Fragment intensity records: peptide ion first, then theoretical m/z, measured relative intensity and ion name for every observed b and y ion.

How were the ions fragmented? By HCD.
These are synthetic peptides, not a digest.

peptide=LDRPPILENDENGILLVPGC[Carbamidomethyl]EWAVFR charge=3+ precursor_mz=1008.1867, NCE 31
175.1190 2 y1
322.1874 3 y2
385.2194 22 b3
492.2929 3 y4
561.2635 21 y9++
582.3064 1 b10++
610.7977 2 y10++
646.8277 1 b11++
678.3722 5 y5
692.4090 11 b6
703.8492 1 b12++
732.3599 32 b13++
788.9019 11 b14++
805.4930 7 b7
845.4440 11 b15++
901.9860 6 b16++
934.5356 5 b8
951.5202 5 b17++
967.4454 3 y7
1024.4669 7 y8
1048.5786 2 b9
1121.5197 100 y9
1163.6055 2 b10
1220.5881 12 y10
1222.6176 5 y21++
1292.6481 2 b11
1333.6721 8 y11
1446.7562 5 y12
1463.7125 4 b13
1576.7965 1 b14

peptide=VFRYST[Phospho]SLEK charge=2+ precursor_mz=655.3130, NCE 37
147.1128 100 y1
247.1441 5 b2
276.1554 49 y2
476.2715 15 y4
566.3085 20 b4
653.3406 13 b5

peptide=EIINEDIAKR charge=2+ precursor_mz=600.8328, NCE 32
175.1190 25 y1
243.1339 45 b2
303.2139 5 y2
356.2180 4 b3
366.2060 2 y6++
374.2510 13 y3
423.2274 16 y7++
470.2609 1 b4
479.7694 32 y8++
487.3351 24 y4
536.3115 6 y9++
599.3035 1 b5
602.3621 33 y5
731.4046 34 y6
845.4476 100 y7
958.5316 74 y8